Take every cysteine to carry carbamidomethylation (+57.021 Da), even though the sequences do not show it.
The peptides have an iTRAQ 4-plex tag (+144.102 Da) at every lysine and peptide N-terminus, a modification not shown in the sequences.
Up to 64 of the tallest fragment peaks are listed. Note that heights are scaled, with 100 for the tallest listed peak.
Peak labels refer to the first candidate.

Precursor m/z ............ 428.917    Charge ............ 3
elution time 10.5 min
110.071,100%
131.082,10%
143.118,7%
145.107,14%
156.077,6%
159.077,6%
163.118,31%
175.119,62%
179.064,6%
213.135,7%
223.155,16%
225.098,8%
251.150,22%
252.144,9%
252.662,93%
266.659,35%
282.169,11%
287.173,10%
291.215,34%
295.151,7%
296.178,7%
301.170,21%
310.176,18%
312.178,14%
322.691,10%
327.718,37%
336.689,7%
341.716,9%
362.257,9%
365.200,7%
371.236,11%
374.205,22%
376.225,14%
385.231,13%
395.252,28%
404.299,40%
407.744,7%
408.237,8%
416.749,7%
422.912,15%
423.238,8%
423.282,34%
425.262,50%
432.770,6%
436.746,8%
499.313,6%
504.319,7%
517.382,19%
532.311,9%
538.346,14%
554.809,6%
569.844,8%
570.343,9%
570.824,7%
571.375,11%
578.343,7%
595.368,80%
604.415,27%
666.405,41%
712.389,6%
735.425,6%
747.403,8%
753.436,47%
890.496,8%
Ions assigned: 175.119 y(1) +R, 312.178 y(2) +H, 425.262 y(3) +I, 213.135 y(3)^2, 538.346 y(4) +I, 595.368 y(5) +G, 666.405 y(6) +A, 753.436 y(7) +S, 890.496 y(8) +H, 282.169 b(1) +H, 395.252 b(2) +L, 532.311 b(3) +H, 266.659 b(3)^2, 310.176 b(4)^2 +S, 747.403 b(6) +AG, 374.205 b(6)^2, 295.151 y(2)-17, 408.237 y(3)-17, 578.343 y(5)-17, 735.425 y(7)-18, 436.746 y(8)-18^2, 301.170 b(4)-18^2, 336.689 b(5)-18^2, 365.200 b(6)-18^2, 504.319 a(3), 422.912 precursor-18^3, 423.238 precursor-17^3, 131.082 internal-SA-28, 159.077 internal-SA, 223.155 internal-LH-28, 225.098 internal-HS, 251.150 internal-LH, 110.071 imm H, 145.107 whole tag
Call: HLHSAGIIHR (high)
Modified residues: only the fixed ones; Chemical formula: C54[13C]3H93N20[15N]O13; Intensity explained: 59%; Measured neutral mass: 1283.729 Da; Order taken from the database: none

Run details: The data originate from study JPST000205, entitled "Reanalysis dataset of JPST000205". Sample source (organism): Homo sapiens. Recorded for this sample: strain: HCT116; material: cells; health: colorectal cancer; itraq mix: metastatic clone (116, 117) vs non-metastatic parent clone (114, 115). The protease here was trypsin. MS instrument: LTQ Orbitrap Velos.